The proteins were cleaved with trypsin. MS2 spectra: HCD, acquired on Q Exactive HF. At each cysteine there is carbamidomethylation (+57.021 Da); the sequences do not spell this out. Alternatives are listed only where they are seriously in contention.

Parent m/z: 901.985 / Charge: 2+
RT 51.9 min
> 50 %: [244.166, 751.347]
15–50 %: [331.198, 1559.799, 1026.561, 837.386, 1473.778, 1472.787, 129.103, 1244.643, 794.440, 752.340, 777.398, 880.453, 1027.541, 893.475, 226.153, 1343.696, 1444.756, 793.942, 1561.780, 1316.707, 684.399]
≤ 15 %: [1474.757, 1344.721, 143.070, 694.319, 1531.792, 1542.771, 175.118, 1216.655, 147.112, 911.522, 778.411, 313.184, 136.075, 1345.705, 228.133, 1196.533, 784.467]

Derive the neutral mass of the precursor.
First m/z − 1.00728, then × 2: 1801.955 Da.

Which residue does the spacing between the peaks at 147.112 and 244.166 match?
Between the peaks lies a gap of 97.054, matching proline (P), for which the residue mass is 97.053.

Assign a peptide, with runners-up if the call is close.
1) TDRLVVVQDFAVESPK - 0.99

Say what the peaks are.
y1-H2O at 129.103, y1 at 147.112, y2-H2O at 226.153, VQ internal at 228.133, y2 at 244.166, y3-H2O at 313.184, y3 at 331.198, b6 at 684.399, y14^2+ at 793.942, y14^2+ 13C at 794.440, p-NH3^2+ at 893.475, b8 at 911.522, b9 at 1026.561, b11 at 1244.643, b13 at 1472.787, b13 13C at 1473.778, b14-NH3 at 1542.771, b14 at 1559.799

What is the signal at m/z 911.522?
Ion: b8. m/z: 911.522. Corresponds to the first 8 residues (TDRLVVVQ), charge 1+.

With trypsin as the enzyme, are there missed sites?
Yes; the enzyme missed 1, after R3.

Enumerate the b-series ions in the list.
b6, b8, b9, b11, b13 and b14.